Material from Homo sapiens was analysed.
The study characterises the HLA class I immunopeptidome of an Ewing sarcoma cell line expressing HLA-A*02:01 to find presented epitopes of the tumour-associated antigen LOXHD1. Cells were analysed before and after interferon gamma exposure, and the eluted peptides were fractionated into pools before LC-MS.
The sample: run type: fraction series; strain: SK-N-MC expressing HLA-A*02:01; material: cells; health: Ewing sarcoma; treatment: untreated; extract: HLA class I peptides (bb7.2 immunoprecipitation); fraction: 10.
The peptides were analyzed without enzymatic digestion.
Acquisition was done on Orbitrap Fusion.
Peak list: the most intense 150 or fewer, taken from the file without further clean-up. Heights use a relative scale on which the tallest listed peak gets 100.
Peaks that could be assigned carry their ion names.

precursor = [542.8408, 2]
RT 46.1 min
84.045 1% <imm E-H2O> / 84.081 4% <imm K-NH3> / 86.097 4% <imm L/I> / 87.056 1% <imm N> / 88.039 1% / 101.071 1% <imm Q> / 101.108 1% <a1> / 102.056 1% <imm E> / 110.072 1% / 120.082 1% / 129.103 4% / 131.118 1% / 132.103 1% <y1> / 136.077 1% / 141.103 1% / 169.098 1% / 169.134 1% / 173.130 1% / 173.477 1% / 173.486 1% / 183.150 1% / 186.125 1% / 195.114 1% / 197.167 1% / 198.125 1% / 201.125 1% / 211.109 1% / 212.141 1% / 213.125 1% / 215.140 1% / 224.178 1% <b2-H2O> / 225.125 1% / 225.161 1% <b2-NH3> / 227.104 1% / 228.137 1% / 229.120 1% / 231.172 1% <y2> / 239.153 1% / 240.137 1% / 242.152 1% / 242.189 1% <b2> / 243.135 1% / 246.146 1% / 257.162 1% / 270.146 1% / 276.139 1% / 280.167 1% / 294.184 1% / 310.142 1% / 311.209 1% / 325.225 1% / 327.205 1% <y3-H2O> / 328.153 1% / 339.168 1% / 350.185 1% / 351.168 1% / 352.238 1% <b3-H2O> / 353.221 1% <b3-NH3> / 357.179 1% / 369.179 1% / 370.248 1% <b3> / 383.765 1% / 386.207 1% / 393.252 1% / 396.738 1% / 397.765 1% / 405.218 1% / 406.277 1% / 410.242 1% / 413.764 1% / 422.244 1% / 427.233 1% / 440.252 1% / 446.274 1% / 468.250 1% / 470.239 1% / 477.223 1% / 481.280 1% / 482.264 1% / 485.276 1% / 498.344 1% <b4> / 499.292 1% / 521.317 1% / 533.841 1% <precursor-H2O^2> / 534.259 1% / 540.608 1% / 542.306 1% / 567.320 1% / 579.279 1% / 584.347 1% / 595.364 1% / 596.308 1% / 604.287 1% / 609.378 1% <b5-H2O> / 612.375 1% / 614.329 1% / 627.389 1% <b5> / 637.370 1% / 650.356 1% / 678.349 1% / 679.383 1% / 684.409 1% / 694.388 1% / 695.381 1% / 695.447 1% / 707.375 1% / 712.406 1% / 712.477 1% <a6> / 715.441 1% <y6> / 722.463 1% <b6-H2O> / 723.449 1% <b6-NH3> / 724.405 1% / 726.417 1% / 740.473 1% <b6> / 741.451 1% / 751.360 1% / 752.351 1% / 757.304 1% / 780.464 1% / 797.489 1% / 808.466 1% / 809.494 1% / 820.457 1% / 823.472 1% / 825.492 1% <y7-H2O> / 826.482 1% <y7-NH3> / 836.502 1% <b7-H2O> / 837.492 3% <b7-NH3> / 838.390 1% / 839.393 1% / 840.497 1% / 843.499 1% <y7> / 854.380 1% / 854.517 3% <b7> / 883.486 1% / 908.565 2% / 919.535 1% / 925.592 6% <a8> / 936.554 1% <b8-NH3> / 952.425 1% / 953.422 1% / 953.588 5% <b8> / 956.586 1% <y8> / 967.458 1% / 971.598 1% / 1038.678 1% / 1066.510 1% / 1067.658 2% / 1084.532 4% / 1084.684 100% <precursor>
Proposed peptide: KLQKELNVL, good, 90%
Mods: none | Chemical formula: C49H89N13O14 | Intensity explained: 78% | Bond coverage: 8 of 8 | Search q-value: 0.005 | Protein match: A-kinase anchor protein 9 (AKAP9, Q99996) | Position in protein: 1094-1102 | Precursor neutral mass: 1083.667 Da